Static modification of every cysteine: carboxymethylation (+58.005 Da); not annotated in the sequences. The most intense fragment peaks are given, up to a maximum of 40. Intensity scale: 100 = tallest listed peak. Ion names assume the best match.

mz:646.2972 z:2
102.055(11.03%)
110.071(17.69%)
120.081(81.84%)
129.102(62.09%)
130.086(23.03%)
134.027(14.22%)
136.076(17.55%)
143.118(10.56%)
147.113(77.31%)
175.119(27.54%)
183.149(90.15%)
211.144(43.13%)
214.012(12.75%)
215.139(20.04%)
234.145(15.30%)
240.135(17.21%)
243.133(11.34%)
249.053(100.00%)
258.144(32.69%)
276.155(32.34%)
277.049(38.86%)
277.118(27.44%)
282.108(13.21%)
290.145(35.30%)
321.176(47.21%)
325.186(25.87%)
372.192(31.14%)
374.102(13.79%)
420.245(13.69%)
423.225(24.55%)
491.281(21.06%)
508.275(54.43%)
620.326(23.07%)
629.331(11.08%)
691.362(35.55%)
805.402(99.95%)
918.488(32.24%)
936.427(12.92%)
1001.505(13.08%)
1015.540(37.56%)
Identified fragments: imm E 102.055; y1-H2O 129.102; y1-NH3 130.086; y1 147.113; int PL-CO 183.149; int PL 211.144; y2 234.145; int AVS-H2O 240.135; a2 249.053; int AVS 258.144; b2 277.049; y3 321.176; int PLN 325.186; b3 374.102; y4 420.245; y5 491.281; y10 2+ 508.275; y6 620.326; y7 691.362; y8 805.402; y9 918.488; y10 1015.540
ID: DCPLNAEAVSSK (prob. 99%)
Modifications: only the fixed ones
Formula: C52H86N14O22S
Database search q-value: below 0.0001
Taxon: Callithrix jacchus
Observed mass: 1290.580 Da
Residues whose order the peaks leave open: D1-C2

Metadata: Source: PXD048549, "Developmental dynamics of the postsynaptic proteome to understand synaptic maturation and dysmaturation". Species in the dataset: Callithrix jacchus and Mus musculus. Sample details: health: normal; time: adult; extract: postsynaptic density fraction. Peptides were generated by digestion with trypsin. Spectra from Q Exactive HF-X, fragmentation method HCD.